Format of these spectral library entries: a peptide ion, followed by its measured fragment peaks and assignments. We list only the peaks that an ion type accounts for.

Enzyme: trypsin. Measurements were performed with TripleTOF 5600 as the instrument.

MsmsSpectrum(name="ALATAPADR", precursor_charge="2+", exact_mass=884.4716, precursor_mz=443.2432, Mz=[175.118, 185.130, 458.237, 529.267, 683.351, 701.358], height=[35, 47, 82, 38, 24, 100], ann=["y1", "b2", "y4", "y5", "y7-H2O", "y7"])
Estimated confidence: 0.99

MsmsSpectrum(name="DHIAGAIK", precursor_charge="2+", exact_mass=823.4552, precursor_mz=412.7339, Mz=[110.070, 129.101, 130.085, 147.111, 185.127, 200.103, 225.098, 235.081, 242.149, 253.092, 260.201, 338.181, 348.165, 355.219, 366.178, 388.260, 403.734, 437.210, 459.290, 476.222, 494.242, 537.277, 547.263, 565.265, 572.375, 678.356], height=[26, 16, 18, 17, 5, 4, 23, 14, 9, 100, 11, 3, 7, 12, 28, 7, 9, 11, 24, 8, 8, 10, 5, 15, 26, 6], ann=["imm. H", "y1-H2O", "y1-NH3", "y1", "internal-IA", "internal-AGA", "a2", "b2-H2O", "internal-IAG", "b2", "y2", "a3", "b3-H2O", "y7^2", "b3", "y4", "prec-H2O^2", "b4", "y5", "b5-H2O", "b5", "a6", "b6-H2O", "b6", "y6", "b7"])
Estimated confidence: 0.99

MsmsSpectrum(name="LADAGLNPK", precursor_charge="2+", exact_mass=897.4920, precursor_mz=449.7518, Mz=[147.113, 157.131, 185.127, 244.166, 300.160, 315.132, 341.184, 358.210, 471.286, 528.310, 582.325, 714.382, 767.416, 785.409], height=[10, 20, 17, 44, 12, 6, 19, 16, 10, 16, 4, 100, 5, 47], ann=["y1", "a2", "b2", "y2", "b3", "internal-ADAG", "y3-NH3", "y3", "y4", "y5", "y6-NH3", "y7", "y8-H2O", "y8"])
Estimated confidence: 0.99

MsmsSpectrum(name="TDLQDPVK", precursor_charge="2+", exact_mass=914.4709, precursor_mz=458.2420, Mz=[130.085, 189.086, 199.069, 217.082, 246.182, 330.167, 343.236, 357.179, 440.253, 441.236, 555.243, 568.312, 569.296, 573.257, 586.323, 699.402, 769.367, 814.435], height=[13, 25, 6, 56, 18, 19, 100, 10, 7, 10, 6, 12, 22, 11, 48, 9, 10, 33], ann=["y1-NH3", "a2", "b2-H2O", "b2", "y2", "b3", "y3", "internal-DLQ", "y4-H2O", "y4-NH3", "b5-H2O", "y5-H2O", "y5-NH3", "b5", "y5", "y6", "b7", "y7"])
Estimated confidence: 0.99

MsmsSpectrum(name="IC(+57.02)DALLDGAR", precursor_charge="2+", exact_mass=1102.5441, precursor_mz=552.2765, Mz=[274.123, 303.182, 347.102, 389.150, 401.172, 418.203, 531.289, 644.374, 715.420, 813.426, 830.441, 990.477, 1103.563], height=[14, 34, 34, 11, 8, 31, 46, 26, 58, 6, 85, 28, 100], ann=["b2", "y3", "internal-C(+57.02)DA", "b3", "y4-NH3", "y4", "y5", "y6", "y7", "y8-NH3", "y8", "y9", "prec"])
Estimated confidence: 0.99